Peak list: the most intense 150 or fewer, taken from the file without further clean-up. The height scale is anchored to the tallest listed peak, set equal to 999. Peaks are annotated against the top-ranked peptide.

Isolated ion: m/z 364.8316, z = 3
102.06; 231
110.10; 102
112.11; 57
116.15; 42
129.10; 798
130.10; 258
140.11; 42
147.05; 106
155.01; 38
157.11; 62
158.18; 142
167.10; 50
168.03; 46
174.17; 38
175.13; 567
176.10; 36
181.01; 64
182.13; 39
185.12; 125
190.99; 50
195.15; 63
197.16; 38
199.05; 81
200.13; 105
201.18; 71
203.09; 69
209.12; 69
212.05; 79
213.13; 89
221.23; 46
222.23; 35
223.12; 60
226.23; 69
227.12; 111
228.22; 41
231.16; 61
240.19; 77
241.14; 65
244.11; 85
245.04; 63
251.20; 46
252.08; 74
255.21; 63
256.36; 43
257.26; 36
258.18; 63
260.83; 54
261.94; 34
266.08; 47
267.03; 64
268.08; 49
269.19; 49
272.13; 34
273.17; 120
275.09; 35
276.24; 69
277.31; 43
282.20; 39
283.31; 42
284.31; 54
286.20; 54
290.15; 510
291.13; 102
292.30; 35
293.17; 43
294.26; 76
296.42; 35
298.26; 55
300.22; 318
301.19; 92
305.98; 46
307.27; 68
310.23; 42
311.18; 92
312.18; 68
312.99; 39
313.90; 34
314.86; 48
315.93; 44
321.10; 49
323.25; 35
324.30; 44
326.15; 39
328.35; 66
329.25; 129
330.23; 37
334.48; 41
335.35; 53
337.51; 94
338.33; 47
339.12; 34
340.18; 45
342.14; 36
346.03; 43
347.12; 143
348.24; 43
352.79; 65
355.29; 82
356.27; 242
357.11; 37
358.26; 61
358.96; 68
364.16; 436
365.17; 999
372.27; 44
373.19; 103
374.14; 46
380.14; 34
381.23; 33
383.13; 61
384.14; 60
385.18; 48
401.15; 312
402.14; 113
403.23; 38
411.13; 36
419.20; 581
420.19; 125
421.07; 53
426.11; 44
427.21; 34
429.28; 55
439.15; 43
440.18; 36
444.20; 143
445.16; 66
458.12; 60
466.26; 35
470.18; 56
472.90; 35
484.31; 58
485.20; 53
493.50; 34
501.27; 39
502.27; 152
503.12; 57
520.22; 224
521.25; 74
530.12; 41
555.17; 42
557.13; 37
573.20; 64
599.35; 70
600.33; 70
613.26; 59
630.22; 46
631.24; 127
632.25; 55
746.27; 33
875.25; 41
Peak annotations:
y1 +R	175.13
y2 +D	290.15
y3 +E	419.20
y4 +T	520.22
b2 +AK	200.13
b4 +ED	444.20
b5 +E	573.20
y2-NH3	273.17
y3-H2O	401.15
b3-H2O	311.18
y4-H2O or y8-H2O++	502.27
prec-H2O+++	358.96
y3 13C	420.19
y4 13C	521.25
Candidates:
- AKEDETEDR 99%
Molecular formula: C42H69N13O21
Monoisotopic mass: 1091.4731 Da
Precursor mass error: -0.1 ppm
Cleavages seen: 6 of 8
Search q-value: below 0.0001
Neutral mass: 1091.473 Da
Residues whose order the peaks leave open: A1-K2, E3-D4

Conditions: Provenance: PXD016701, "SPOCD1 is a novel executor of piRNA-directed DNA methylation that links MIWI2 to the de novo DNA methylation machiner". Origin (species): Mus musculus. The study asks how the piRNA-guided protein MIWI2 directs de novo DNA methylation of young transposable elements in male foetal germ cells. Anti-HA affinity purifications from foetal testes of mice carrying HA-tagged SPOCD1 were compared with the same purification from wild-type testes to find SPOCD1-associated proteins, with lysates treated with benzonase. Sample details: material: foetal testis; time: embryonic day 16.5; genotype: Spocd1 HA-tagged (Spocd1HA/+); treatment: benzonase; extract: anti-HA immunoprecipitation. Digest: trypsin. Data were collected with HCD fragmentation on Orbitrap Fusion Lumos. Fragment tolerance: 0.5 m/z.